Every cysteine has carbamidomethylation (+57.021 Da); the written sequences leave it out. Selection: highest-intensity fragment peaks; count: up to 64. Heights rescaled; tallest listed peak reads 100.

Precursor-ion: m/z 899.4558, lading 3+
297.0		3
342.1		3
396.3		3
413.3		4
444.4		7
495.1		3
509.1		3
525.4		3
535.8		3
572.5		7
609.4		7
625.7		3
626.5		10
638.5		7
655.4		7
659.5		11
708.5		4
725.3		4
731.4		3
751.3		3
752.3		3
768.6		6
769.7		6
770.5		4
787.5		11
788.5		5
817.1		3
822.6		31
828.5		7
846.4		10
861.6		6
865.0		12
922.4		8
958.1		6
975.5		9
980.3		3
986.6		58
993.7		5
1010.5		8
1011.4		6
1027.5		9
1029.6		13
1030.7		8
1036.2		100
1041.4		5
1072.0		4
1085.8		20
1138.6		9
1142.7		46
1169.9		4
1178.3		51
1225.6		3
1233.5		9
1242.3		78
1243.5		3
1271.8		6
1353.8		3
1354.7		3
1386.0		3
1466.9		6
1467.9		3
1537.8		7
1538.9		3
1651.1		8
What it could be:
- NVQANVVGATIFLEGSVESQQDLQK with a sodium ion in place of a proton (+21.982 Da); the site is not settled (prob. 40%)
- another sequence or form (prob. 60%)
Explained peaks: y19++ (1036.2), y23++ (1242.3), y18++ (986.6), y22++ (1178.3), y21++ (1142.7), y20++ (1085.8), y7 (846.4), b6 (626.5), y23-H2O++ or y23-NH3++ (1233.5), y8 (975.5), y16++ (922.4), b6-NH3 (609.4), y7-H2O (828.5), b13-H2O++ (655.4), b15++ (768.6), y17++ (958.1), b17++ (861.6), b7 (725.3), b4 (413.3), b3 (342.1)

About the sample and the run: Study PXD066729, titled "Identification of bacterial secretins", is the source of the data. The enzyme used for digestion was trypsin. Spectra from LTQ Orbitrap Elite, fragmentation method CID. Fragment m/z values are accurate only to about 0.5.